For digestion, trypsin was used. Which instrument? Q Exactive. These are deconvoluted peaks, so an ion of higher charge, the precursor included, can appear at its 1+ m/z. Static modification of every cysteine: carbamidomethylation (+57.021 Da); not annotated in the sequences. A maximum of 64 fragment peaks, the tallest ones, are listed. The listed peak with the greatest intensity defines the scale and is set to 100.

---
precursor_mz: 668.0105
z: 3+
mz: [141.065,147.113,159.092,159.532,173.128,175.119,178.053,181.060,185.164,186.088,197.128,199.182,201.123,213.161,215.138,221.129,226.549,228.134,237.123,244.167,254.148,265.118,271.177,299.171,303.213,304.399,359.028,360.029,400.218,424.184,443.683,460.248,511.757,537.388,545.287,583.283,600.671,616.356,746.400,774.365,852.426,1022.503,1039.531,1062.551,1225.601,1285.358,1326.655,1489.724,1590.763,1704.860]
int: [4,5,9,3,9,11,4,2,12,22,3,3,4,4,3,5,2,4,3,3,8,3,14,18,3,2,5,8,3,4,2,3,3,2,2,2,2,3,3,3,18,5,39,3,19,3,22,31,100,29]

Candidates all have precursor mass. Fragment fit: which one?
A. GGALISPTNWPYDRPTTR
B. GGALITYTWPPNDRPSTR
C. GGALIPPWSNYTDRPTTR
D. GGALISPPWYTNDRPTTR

Pick B, GGALITYTWPPNDRPSTR.

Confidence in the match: secure, 99%
Assigned peaks:
  159.09 immonium W
  175.12 y(1)
  186.09 b(3)
  197.13 internal IT-H2O
  215.14 internal IT
  237.12 internal TY-CO
  265.12 internal TY
  271.18 a(4)
  299.17 b(4)
  424.18 internal PPND
  460.25 y(4)
  511.76 y(9)-NH3(2+)
  616.36 y(5)
  852.43 y(14)(2+)
  1022.50 y(9)-NH3
  1039.53 y(9)
  1225.60 y(10)
  1326.66 y(11)
  1489.72 y(12)
  1590.76 y(13)